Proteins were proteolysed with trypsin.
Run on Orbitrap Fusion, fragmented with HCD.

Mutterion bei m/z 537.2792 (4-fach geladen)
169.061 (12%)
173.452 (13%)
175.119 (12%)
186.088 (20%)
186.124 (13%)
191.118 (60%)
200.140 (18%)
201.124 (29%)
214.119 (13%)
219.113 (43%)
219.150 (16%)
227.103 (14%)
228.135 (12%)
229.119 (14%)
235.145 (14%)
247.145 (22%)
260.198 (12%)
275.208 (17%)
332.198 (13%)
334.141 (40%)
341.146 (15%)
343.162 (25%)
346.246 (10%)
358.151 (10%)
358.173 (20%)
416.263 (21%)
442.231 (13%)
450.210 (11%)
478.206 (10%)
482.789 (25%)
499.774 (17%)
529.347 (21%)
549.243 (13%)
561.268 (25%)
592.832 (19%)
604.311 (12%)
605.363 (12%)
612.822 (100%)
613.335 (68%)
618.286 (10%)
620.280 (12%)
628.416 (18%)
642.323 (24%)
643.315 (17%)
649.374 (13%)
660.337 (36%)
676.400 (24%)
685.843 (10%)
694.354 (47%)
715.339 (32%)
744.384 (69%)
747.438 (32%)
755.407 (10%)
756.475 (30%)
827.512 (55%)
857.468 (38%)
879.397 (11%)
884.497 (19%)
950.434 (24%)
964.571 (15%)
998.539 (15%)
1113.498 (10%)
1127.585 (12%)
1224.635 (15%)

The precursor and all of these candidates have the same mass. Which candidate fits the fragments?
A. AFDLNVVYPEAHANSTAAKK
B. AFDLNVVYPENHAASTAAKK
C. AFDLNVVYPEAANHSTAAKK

Choice B (AFDLNVVYPENHAASTAAKK). How many b and y ions does each candidate match? 13 for A, 16 for B and 13 for C.

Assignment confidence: 99%
Ion assignments: internal NV-CO 186.124 | a2 191.118 | internal AK 200.140 | internal DL-CO 201.124 | internal NV 214.119 | b2 219.113 | internal PE 227.103 | internal LN 228.135 | internal DL 229.119 | y2 275.208 | b3 334.141 | internal PEN 341.146 | internal DLN 343.162 | y3 346.246 | internal DLNV 442.231 | internal PENH 478.206 | y10 2+ 499.774 | internal PENHA 549.243 | b5 561.268 | y12-NH3 2+ 604.311 | y6 605.363 | y12 2+ 612.822 | internal PENHAA 620.280 | b6-H2O 642.323 | b6-NH3 643.315 | b6 660.337 | y7 676.400 | y13-NH3 2+ 685.843 | y13 2+ 694.354 | y8 747.438 | y9 884.497 | y10 998.539 | y11 1127.585 | y12 1224.635